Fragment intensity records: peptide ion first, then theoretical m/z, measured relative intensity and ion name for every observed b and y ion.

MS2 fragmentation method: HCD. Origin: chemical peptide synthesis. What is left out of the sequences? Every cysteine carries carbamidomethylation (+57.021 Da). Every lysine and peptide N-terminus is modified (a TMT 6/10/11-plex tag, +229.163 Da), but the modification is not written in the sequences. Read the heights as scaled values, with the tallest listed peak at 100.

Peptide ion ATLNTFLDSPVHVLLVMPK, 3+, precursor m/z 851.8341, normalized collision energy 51
301.21 40 b1
376.28 48 y1
402.26 50 b2
473.33 100 y2
515.34 38 b3
583.37 3 y8 2+
604.37 17 y3
629.38 81 b4
703.44 12 y4
730.43 85 b5
877.50 46 b6
990.58 14 b7
1105.61 37 b8
1192.64 15 b9

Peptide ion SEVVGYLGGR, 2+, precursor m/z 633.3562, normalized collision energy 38
175.12 66 y1
232.14 7 y2
289.16 19 y3
317.20 30 b1
402.25 15 y4
446.24 82 b2
545.31 71 b3
565.31 7 y5
622.33 38 y6
644.38 47 b4
701.40 100 b5
721.40 34 y7
820.47 37 y8
864.47 63 b6
949.51 20 y9
977.55 16 b7
1034.57 9 b8
1091.59 16 b9

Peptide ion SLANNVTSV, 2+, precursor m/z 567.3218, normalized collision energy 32
118.09 5 y1
205.12 32 y2
306.17 11 y3
317.20 1 b1
430.29 14 b2
501.32 19 b3
615.37 34 b4
729.41 100 b5
828.48 35 b6
929.53 17 b7